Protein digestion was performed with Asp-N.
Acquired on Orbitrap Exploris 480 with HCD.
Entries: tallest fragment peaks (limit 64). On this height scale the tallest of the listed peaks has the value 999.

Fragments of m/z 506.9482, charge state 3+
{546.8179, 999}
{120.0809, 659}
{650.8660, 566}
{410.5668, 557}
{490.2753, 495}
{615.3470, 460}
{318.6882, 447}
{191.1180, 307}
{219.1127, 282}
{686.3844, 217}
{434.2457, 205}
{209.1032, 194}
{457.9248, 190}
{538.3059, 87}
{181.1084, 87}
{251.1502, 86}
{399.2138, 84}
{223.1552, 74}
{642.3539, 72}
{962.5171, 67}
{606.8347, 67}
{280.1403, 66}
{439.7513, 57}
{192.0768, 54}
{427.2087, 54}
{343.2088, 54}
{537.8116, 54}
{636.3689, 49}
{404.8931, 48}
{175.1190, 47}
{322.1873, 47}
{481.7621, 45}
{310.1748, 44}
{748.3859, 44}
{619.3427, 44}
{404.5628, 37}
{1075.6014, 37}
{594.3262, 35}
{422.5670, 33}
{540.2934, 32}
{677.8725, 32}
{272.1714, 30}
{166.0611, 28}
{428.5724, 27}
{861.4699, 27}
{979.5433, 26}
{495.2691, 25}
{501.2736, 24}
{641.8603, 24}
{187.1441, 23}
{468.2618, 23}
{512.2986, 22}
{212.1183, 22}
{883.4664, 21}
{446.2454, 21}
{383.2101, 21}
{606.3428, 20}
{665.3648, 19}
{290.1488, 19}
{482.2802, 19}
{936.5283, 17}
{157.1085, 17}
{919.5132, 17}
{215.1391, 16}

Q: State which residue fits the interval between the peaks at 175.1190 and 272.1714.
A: The separation is 97.0524, consistent with proline (P) at residue mass 97.0528.

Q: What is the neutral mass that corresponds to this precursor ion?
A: 1517.823 Da, from (m/z − 1.00728) × 3.

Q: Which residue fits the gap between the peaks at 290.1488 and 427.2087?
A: The difference is 137.0599, which corresponds to histidine (H), residue mass 137.0589.

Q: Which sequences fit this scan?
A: FAAHLTLEHRAPR 0.99

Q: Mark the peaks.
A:
- y9++, 546.82
- imm(F), 120.08
- y11++, 650.87
- y10+++, 410.57
- y8++, 490.28
- y10++, 615.35
- y5++, 318.69
- a2, 191.12
- b2, 219.11
- y12++, 686.38
- y11+++, 434.25
- AH internal, 209.10
- y12+++, 457.92
- y9-NH3++, 538.31
- AH-CO internal, 181.11
- HL internal, 251.15
- a4, 399.21
- HL-CO internal, 223.16
- y11-NH3++, 642.35
- y8-NH3, 962.52
- y10-NH3++, 606.83
- AAH internal, 280.14
- y7++, 439.75
- b4, 427.21
- y3, 343.21
- y9-H2O++, 537.81
- y5, 636.37
- y1, 175.12
- AHL internal, 322.19
- y8-NH3++, 481.76
- y5-NH3++, 310.17
- y6-NH3, 748.39
- y5-NH3, 619.34
- y9-NH3, 1075.60
- b5, 540.29
- y12-NH3++, 677.87
- y2, 272.17
- y7-NH3, 861.47
- y8, 979.54
- p-NH3+++, 501.27
- y11-H2O++, 641.86
- LT-CO internal, 187.14
- a5, 512.30
- b8, 883.47
- y6++, 383.21
- y10-H2O++, 606.34
- b3, 290.15
- y4-NH3, 482.28
- y1-H2O, 157.11
- LT internal, 215.14